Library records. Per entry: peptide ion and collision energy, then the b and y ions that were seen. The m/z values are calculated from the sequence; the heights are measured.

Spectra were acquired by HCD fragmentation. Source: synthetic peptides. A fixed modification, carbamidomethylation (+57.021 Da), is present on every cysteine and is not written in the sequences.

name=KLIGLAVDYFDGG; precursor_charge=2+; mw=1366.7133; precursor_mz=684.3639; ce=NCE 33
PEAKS
133.0608:64.0 [y_2] 242.1863:14.0 [b_2] 248.0877:56.0 [y_3] 348.2444:2.0 [b_7²⁺] 355.2704:34.0 [b_3] 395.1561:23.0 [y_4] 405.7578:6.0 [b_8²⁺] 412.2918:13.0 [b_4] 525.3759:67.0 [b_5] 558.2195:5.0 [y_5]
596.4130:42.0 [b_6] 695.4814:53.0 [b_7] 772.3148:2.0 [y_7] 810.5084:100.0 [b_8] 843.3519:3.0 [y_8] 973.5717:85.0 [b_9] 1120.6401:22.0 [b_10] 1235.6670:14.0 [b_11]

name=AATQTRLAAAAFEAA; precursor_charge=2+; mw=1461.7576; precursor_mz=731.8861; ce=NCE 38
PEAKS
143.0815:11.0 [b_2] 161.0921:19.0 [y_2] 244.1292:3.0 [b_3] 371.7140:6.0 [b_7²⁺] 407.2325:22.0 [b_8²⁺] 437.2031:1.0 [y_4] 442.7511:41.0 [b_9²⁺] 478.2696:23.0 [b_10²⁺] 513.7881:3.0 [b_11²⁺] 629.3365:13.0 [b_6]
742.4206:13.0 [b_7] 813.4577:26.0 [b_8] 884.4948:41.0 [b_9] 955.5320:52.0 [b_10] 990.5367:1.0 [y_10] 1026.5691:100.0 [b_11] 1091.5844:2.0 [y_11] 1173.6375:19.0 [b_12] 1302.6801:8.0 [b_13]

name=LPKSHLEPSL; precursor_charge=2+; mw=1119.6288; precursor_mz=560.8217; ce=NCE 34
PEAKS
110.0706:1.0 [imm(H)] 132.1019:10.0 [y_1] 211.1441:6.0 [b_2] 219.1339:24.0 [y_2] 282.1686:3.0 [b_5²⁺] 316.1867:100.0 [y_3] 338.7107:3.0 [b_6²⁺] 339.2391:3.0 [b_3] 403.2320:10.0 [b_7²⁺] 426.2711:2.0 [b_4]
445.2293:4.0 [y_4] 451.7584:7.0 [b_8²⁺] 495.2744:17.0 [b_9²⁺] 504.2797:30.0 [y_9²⁺] 563.3300:19.0 [b_5] 676.4141:12.0 [b_6] 695.3723:3.0 [y_6] 782.4043:5.0 [y_7] 805.4567:50.0 [b_7] 910.4993:10.0 [y_8]
989.5414:5.0 [b_9] 1007.5520:14.0 [y_9]

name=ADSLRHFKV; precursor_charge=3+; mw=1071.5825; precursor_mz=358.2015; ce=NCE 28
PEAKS
118.0863:12.0 [y_1] 187.0713:29.0 [b_2] 246.1812:51.0 [y_2] 274.1034:2.0 [b_3] 343.7085:5.0 [y_5²⁺] 393.2496:14.0 [y_3] 400.2505:10.0 [y_6²⁺] 443.7665:91.0 [y_7²⁺] 478.2591:12.0 [b_8²⁺] 501.2800:100.0 [y_8²⁺]
530.3085:8.0 [y_4] 543.2885:5.0 [b_5] 680.3475:9.0 [b_6] 686.4097:11.0 [y_5] 827.4158:4.0 [b_7]

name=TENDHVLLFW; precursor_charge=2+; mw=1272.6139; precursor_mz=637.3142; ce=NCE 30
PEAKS
205.0972:100.0 [y_1] 231.0975:5.0 [b_2] 348.6510:2.0 [b_6²⁺] 352.1656:68.0 [y_2] 405.1931:4.0 [b_7²⁺] 460.1674:1.0 [b_4] 465.2496:3.0 [y_3] 578.3337:2.0 [y_4] 597.2263:19.0 [b_5] 696.2947:36.0 [b_6]
809.3788:59.0 [b_7] 922.4629:83.0 [b_8] 1043.5309:2.0 [y_8] 1069.5312:36.0 [b_9]

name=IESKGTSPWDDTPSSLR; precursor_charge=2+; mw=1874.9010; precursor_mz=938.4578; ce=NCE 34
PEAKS
175.1190:13.0 [y_1] 243.1339:18.0 [b_2] 288.2030:2.0 [y_2] 330.1660:7.0 [b_3] 375.2350:3.0 [y_3] 458.2609:2.0 [b_4] 462.2671:2.0 [y_4] 515.2824:6.0 [b_5] 559.3198:26.0 [y_5] 587.2804:4.0 [y_10²⁺]
616.3301:14.0 [b_6] 630.7964:2.0 [y_11²⁺] 660.3675:64.0 [y_6] 703.3621:5.0 [b_7] 773.8784:18.0 [y_14²⁺] 775.3945:32.0 [y_7] 817.3945:20.0 [y_15²⁺] 881.9158:4.0 [y_16²⁺] 890.4214:15.0 [y_8] 1076.5007:11.0 [y_9]
1101.5211:2.0 [b_10] 1173.5535:100.0 [y_10] 1216.5481:2.0 [b_11] 1260.5854:39.0 [y_11] 1317.5957:2.0 [b_12] 1361.6332:19.0 [y_12] 1418.6547:62.0 [y_13] 1546.7496:4.0 [y_14] 1633.7816:8.0 [y_15]

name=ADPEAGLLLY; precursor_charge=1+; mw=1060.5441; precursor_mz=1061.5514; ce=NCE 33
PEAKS
284.1241:3.0 [b_3] 295.1652:7.0 [y_2] 413.1667:11.0 [b_4] 484.2038:14.0 [b_5] 541.2253:43.0 [b_6] 649.3920:2.0 [y_6] 654.3093:100.0 [b_7] 767.3934:66.0 [b_8] 875.4873:5.0 [y_8] 880.4775:13.0 [b_9]

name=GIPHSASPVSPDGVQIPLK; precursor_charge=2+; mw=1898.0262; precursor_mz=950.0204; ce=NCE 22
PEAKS
357.2496:22.2 [y_3] 563.2936:11.1 [b_6] 650.3256:16.7 [b_7] 864.9676:100.0 [y_17²⁺] 966.5618:5.6 [y_9] 1249.7151:22.2 [y_12] 1336.7471:11.1 [y_13] 1542.7911:11.1 [b_16]

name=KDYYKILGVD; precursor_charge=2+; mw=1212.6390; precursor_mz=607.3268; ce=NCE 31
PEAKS
134.0448:38.1 [y_1] 233.1132:85.8 [y_2] 244.1292:95.2 [b_2] 290.1347:47.6 [y_3] 403.2187:61.9 [y_4] 406.2211:14.3 [b_6²⁺] 407.1925:57.2 [b_3] 462.7631:28.6 [b_7²⁺] 491.2738:23.8 [b_8²⁺] 516.3028:19.1 [y_5]
540.8080:90.5 [b_9²⁺] 570.2559:81.0 [b_4] 644.3978:61.9 [y_6] 698.3508:76.2 [b_5] 807.4611:66.7 [y_7] 811.4349:85.8 [b_6] 924.5189:100.0 [b_7] 970.5244:76.2 [y_8] 981.5404:52.4 [b_8] 1080.6088:14.3 [b_9]
1085.5514:100.0 [y_9]

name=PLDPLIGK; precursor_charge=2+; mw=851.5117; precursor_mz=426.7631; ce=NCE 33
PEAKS
147.1128:24.0 [y_1] 204.1343:46.0 [y_2] 211.1441:55.0 [b_2] 317.2183:37.0 [y_3] 326.1711:97.0 [b_3] 423.2238:9.0 [b_4] 430.3024:6.0 [y_4] 527.3552:100.0 [y_5] 536.3079:21.0 [b_5] 642.3821:55.0 [y_6]
649.3920:4.0 [b_6] 706.4134:3.0 [b_7] 755.4662:52.0 [y_7]

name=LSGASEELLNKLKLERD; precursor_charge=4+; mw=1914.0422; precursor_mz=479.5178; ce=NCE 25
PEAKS
201.1234:10.0 [b_2] 414.5907:2.0 [y_10³⁺] 457.6049:1.0 [y_11³⁺] 500.6191:1.0 [y_12³⁺] 508.2984:5.0 [y_8²⁺] 529.6298:13.0 [y_13³⁺] 532.2725:3.0 [y_4] 553.3088:8.0 [y_14³⁺] 564.8404:12.0 [y_9²⁺] 572.3160:60.0 [y_15³⁺]
601.3267:100.0 [y_16³⁺] 621.3824:10.0 [y_10²⁺] 660.3675:1.0 [y_5] 674.2991:2.0 [b_7] 685.9037:10.0 [y_11²⁺] 750.4250:6.0 [y_12²⁺] 793.9410:12.0 [y_13²⁺] 829.4596:3.0 [y_14²⁺]